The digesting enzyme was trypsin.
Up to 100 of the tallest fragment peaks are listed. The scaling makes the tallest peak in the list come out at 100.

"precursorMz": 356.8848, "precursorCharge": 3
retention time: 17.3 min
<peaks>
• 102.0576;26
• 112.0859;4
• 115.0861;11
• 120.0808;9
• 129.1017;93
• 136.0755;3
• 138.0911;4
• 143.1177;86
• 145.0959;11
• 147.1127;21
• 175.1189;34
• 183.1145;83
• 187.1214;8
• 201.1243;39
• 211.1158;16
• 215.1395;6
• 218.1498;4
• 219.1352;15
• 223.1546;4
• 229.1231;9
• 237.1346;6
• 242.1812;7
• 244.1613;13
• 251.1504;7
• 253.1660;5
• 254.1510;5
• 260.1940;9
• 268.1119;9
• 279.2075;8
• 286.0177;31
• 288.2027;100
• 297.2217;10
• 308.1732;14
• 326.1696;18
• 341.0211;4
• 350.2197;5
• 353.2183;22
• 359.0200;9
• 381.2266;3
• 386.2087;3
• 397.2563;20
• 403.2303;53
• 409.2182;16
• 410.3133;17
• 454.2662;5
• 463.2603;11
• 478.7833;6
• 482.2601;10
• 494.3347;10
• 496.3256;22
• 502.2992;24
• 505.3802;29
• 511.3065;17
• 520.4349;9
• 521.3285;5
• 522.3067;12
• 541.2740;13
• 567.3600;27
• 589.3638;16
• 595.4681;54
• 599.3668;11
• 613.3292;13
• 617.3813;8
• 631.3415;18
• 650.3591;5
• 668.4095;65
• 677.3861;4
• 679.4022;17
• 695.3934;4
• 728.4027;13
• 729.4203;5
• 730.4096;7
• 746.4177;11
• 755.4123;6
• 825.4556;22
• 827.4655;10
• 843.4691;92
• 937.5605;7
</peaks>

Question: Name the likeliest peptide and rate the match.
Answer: LKPVEVDLR, probability 0.99

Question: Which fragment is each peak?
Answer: R-NH3 immonium 112.09 | y1 175.12 | y2 288.20 | int. PVE 326.17 | y3 403.23 | int. KPVE 454.27 | y4 502.30 | y5-H2O 613.33 | y5 631.34 | y6 730.41 | y7 827.47

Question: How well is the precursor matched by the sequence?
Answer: The theoretical m/z is 356.8852, which gives an error of -1.2 ppm.

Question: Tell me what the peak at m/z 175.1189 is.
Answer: The peak at m/z 175.1189 belongs to y1, i.e. the last residue (R), charge 1+.

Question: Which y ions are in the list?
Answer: y1, y2, y3, y4, y5, y6 and y7.

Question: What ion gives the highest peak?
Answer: The ion observed at m/z 288.2027 is y2. It represents the last 2 residues (LR), charge 1+.